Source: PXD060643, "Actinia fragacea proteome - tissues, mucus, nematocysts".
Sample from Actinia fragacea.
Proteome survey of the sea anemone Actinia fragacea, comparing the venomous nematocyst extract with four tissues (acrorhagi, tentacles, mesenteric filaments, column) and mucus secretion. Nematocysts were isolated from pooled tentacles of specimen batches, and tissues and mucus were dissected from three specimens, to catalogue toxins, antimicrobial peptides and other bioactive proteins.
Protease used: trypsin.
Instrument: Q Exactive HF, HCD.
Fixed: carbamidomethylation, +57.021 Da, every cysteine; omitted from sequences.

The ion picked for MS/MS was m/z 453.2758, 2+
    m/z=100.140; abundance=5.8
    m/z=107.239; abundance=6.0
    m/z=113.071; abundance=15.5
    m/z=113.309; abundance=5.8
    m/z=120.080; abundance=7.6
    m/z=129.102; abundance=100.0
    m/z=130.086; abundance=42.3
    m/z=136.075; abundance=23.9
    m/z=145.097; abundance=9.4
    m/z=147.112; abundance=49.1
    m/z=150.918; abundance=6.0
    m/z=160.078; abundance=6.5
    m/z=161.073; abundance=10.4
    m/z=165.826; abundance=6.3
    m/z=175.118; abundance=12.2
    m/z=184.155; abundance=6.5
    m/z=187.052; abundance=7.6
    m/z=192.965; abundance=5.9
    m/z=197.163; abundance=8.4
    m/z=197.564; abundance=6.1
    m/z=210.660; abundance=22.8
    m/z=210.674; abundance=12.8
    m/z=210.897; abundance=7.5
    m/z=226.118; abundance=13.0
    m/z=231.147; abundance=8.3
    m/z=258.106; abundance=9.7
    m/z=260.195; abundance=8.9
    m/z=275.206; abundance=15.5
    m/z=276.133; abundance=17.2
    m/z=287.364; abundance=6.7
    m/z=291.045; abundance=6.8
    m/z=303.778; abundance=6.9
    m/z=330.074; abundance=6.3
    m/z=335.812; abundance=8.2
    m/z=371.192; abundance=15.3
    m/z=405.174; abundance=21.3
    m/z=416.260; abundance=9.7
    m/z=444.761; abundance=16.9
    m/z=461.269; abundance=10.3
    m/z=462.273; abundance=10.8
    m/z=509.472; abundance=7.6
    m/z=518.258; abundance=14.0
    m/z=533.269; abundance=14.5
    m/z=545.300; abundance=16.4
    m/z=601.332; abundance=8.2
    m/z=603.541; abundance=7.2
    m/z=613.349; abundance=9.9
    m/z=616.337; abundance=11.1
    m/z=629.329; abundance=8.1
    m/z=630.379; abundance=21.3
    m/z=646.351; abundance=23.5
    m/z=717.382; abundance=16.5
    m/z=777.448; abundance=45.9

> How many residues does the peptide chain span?
The peptide is 7 residues long.

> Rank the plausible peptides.
* KFQELIK	near certain

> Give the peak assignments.
  120.080 imm F
  129.102 y(1)-H2O
  130.086 y(1)-NH3
  147.112 y(1)
  260.195 y(2)
  371.192 internal-QEL
  405.174 internal-FQE
  444.761 precursor-NH3²⁺
  518.258 internal-FQEL
  533.269 b(4)
  613.349 y(5)-NH3
  629.329 b(5)-NH3
  630.379 y(5)
  646.351 b(5)
  777.448 y(6)

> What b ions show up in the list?
b4 and b5.

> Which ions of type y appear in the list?
y1, y2, y5 and y6.

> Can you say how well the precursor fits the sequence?
The theoretical value, m/z 453.2764, yields a relative error of -1.3 ppm.